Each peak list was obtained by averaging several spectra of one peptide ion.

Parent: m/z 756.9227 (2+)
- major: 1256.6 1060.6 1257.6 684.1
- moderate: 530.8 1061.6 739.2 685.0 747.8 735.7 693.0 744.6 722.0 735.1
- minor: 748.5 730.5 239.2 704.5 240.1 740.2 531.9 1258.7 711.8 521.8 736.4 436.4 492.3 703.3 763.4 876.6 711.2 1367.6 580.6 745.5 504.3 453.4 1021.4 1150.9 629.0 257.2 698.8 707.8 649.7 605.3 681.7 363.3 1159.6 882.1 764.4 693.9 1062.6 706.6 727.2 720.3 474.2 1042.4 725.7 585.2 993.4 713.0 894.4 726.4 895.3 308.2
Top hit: KQPVPSLGTIESTR, 0.99
Elemental formula: C65H113N19O22
Calculated monoisotopic mass: 1511.8308 Da
Share of listed intensity explained: 64%
Source protein: Zuotin (zuo1, Q9Y7I8)
Location: 200-213
Organism: Schizosaccharomyces pombe
Order not shown by the fragments: P5-S6, G8-T9, S12-R14
Assigned peaks: y3 363.3 | y4 492.3 | y5 605.3 | y7 763.4 | y8 876.6 | y10 1060.6 | y10^2 530.8 | y11 1159.6 | y12 1256.6 | y12^2 629.0 | y13^2 693.0 | b2 257.2 | b4 453.4 | y4-H2O 474.2 | y13-H2O^2 684.1 | b2-H2O 239.2 | b4-NH3 436.4 | p-H2O^2 747.8 | y7 isotope 764.4 | y10 isotope 1061.6 | y12 isotope 1257.6

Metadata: Organism(s): Schizosaccharomyces pombe. The experiment used CID for fragmentation. Fragments were measured at unit resolution, so match them within 0.5 m/z.